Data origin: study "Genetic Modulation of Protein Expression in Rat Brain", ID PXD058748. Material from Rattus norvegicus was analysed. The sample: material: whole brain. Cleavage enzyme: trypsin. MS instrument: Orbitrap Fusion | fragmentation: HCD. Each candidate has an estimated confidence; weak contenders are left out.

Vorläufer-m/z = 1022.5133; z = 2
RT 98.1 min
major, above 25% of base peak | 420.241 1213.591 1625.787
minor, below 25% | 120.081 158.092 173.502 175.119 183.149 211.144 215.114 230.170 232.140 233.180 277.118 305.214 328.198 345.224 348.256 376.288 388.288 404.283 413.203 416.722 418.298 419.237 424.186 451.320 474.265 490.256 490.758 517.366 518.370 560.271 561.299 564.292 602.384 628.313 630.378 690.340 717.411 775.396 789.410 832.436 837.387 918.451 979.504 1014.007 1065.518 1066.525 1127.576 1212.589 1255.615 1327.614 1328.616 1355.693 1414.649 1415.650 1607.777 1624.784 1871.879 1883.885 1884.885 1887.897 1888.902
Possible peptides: {"[TMTpro]-DPLSDFFEVESELGR": "near certain, 99%"}
Modified residues: a TMTpro tag on the N-terminus | Formula: C85[13C]7H139N19[15N]2O31 | Calculated monoisotopic mass: 2043.0121 Da | Error: -0.0 ppm | Explained intensity: 57% | Cleavages seen: 13 of 14 | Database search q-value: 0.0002 | Order not fixed by the main ion series: P2-L3
Peaks accounted for: Imm-F at 120.081; y1-NH3 at 158.092; y1 at 175.119; int(PL-CO) at 183.149; int(PL) at 211.144; y2-NH3 at 215.114; y2 at 232.140; int(FE) at 277.118; tag ion at 305.214; y3-NH3 at 328.198; y3 at 345.224; int(PLSD) at 413.203; b1 at 420.241; int(FFE) at 424.186; y4 at 474.265; int(PLSDF) at 560.271; y5 at 561.299; a3 at 602.384; b3 at 630.378; y6 at 690.340; b4 at 717.411; y7 at 789.410; b5 at 832.436; y8 at 918.451; b6 at 979.504; precursor-NH3²⁺ at 1014.007; y9 at 1065.518; y10 at 1212.589; b8 at 1255.615; y11 at 1327.614; y11 isotope at 1328.616; y12 at 1414.649; y14 at 1624.784